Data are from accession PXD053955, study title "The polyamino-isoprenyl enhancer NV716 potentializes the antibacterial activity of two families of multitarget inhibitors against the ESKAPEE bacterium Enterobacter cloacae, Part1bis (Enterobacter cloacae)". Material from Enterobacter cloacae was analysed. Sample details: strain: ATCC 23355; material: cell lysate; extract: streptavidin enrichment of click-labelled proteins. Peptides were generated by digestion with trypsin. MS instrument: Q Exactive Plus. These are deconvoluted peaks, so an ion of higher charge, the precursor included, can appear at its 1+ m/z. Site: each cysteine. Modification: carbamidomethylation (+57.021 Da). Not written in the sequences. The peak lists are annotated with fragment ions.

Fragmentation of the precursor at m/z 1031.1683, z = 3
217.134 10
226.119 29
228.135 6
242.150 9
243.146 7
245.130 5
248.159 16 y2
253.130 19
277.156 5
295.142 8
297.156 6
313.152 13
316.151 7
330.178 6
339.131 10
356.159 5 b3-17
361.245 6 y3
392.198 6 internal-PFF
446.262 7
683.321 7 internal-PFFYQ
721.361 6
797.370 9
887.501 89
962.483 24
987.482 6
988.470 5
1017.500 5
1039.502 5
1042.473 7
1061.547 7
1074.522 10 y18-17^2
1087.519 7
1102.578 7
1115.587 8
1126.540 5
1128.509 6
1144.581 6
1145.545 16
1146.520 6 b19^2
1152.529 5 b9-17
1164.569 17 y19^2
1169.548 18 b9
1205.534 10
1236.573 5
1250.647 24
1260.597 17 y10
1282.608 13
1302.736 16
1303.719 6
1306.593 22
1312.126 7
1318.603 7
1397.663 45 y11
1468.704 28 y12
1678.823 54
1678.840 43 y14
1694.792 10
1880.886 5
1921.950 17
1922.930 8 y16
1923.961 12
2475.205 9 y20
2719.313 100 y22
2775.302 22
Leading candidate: SNK[Carbamyl]PFFYQNPFPLAHDDTEYYLLTK
ID confidence: 0.30
Alternatives: [Carbamyl]-SNKPFFYQNPFPLAHDDTEYYLLTK - 0.05; something else - 0.65